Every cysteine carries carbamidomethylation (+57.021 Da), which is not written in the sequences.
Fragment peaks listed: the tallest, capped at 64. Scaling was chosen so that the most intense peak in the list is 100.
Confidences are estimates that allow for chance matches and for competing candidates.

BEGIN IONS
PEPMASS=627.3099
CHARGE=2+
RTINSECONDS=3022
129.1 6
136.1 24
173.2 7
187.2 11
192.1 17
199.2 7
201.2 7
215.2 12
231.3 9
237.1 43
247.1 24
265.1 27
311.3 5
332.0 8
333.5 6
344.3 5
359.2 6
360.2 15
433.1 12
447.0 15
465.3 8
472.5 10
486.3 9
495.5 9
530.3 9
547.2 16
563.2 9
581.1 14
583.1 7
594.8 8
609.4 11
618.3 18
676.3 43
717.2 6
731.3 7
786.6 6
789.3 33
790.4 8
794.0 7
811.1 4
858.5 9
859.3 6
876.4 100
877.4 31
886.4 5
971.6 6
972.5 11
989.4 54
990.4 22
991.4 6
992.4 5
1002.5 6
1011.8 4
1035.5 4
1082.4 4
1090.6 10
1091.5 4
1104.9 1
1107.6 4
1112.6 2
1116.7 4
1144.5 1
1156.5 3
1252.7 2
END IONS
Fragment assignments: 237.1 = a2, 247.1 = b2-H2O, 265.1 = b2, 360.2 = b3-H2O, 433.1 = y4, 465.3 = b4, 486.3 = y9-H2O^2, 495.5 = y9^2, 547.2 = y5, 618.3 = prec-H2O^2, 676.3 = y6, 789.3 = y7, 790.4 = y7 isotope, 858.5 = y8-H2O, 876.4 = y8, 877.4 = y8 isotope, 971.6 = y9-H2O, 989.4 = y9, 990.4 = y9 isotope, 1090.6 = y10, 1091.5 = y10 isotope
Peptide: YTLSLENNSGR, secure, 99%
PTMs: none
Chemical formula: C52H84N16O20
Calculated mass: 1252.6048 Da
Explained intensity: 62%
Protein's organism: Danio rerio
Observed mass: 1252.605 Da

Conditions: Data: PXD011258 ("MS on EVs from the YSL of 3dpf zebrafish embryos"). Species of origin: Danio rerio. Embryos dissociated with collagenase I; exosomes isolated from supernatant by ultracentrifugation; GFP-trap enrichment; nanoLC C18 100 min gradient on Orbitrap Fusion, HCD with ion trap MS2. Conditions of this sample: material: extracellular vesicles. Enzymatic digestion was performed using trypsin. Mass spectrometer LTQ Orbitrap, fragmentation HCD. The fragment scans are low resolution (about ±0.5 m/z).